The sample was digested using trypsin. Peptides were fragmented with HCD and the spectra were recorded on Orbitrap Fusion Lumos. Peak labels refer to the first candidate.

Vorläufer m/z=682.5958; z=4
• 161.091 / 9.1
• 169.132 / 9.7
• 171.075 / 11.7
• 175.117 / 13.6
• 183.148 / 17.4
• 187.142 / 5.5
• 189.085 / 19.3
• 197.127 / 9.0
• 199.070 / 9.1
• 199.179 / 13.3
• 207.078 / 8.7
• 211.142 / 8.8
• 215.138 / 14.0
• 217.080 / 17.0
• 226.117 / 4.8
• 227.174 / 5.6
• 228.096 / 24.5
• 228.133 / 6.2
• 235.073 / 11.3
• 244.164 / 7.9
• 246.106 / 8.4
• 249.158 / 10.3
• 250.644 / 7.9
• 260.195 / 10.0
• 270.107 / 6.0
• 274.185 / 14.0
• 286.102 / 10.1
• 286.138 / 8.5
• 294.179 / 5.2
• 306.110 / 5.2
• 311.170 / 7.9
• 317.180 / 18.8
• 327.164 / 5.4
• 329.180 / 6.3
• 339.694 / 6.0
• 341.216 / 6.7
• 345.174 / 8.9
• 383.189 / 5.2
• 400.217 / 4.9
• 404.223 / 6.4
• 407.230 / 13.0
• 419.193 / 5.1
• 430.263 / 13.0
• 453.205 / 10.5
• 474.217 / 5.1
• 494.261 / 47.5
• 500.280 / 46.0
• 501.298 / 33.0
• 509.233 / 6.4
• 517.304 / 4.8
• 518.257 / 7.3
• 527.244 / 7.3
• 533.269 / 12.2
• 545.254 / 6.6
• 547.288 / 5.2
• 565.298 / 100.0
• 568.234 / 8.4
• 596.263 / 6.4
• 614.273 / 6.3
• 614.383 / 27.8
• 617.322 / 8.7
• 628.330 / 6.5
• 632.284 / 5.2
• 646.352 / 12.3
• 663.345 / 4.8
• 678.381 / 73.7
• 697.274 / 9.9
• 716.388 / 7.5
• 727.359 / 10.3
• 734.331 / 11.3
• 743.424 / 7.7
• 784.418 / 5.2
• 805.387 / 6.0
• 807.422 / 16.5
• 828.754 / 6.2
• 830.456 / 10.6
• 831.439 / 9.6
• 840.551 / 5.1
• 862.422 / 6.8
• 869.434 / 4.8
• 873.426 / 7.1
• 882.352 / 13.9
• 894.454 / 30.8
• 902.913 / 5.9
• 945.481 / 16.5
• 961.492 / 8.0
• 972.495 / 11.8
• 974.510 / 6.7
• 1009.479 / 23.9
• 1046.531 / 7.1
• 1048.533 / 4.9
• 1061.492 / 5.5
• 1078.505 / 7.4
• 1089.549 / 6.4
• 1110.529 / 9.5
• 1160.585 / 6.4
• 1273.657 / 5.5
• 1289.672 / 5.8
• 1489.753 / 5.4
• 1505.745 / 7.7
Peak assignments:
161.09	a2
171.08	b2-H2O
187.14	internal LT-CO
189.09	b2
197.13	internal LT-H2O
199.07	internal TD-H2O
207.08	internal SM[Oxidation]-CO
215.14	internal LT
217.08	internal TD
228.10	b3-H2O
228.13	internal QV
235.07	internal SM[Oxidation]
246.11	b3
260.20	y2
286.14	internal GVE
306.11	internal ASM[Oxidation]
311.17	internal SIQ-H2O
317.18	a4
327.16	b4-H2O
329.18	internal SIQ
339.69	y6++
341.22	internal IQV
345.17	b4
400.22	internal ASIQ
407.23	y3
419.19	internal IASM[Oxidation]
430.26	y4-CH4SO
474.22	b5
494.26	y4
501.30	y5-CH4SO
518.26	internal PSYGL
527.24	b6-H2O
545.25	b6
547.29	y5-H2O
565.30	y5
614.27	b7-H2O
614.38	y6-CH4SO
632.28	b7
678.38	y6
727.36	b8-H2O
743.42	y7-CH4SO
805.39	y15-H2O++
807.42	y7
830.46	y8-CH4SO
869.43	y16-H2O++
873.43	b9
894.45	y8
945.48	y9-CH4SO
972.50	b10
1009.48	y9
1046.53	y10-CH4SO
1110.53	y10
What it could be:
1) STGVEASIQVKPSYGLTDSEIASM[Oxidation]IK [0.99]
Mods: oxidation on M24
Formula: C117H195N29O43S
Theoretical neutral mass: 2726.3684 Da
Mass error: -5.2 ppm
Share of listed intensity explained: 64%
Bonds covered: 17 of 25
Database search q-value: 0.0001
Precursor neutral mass: 2726.354 Da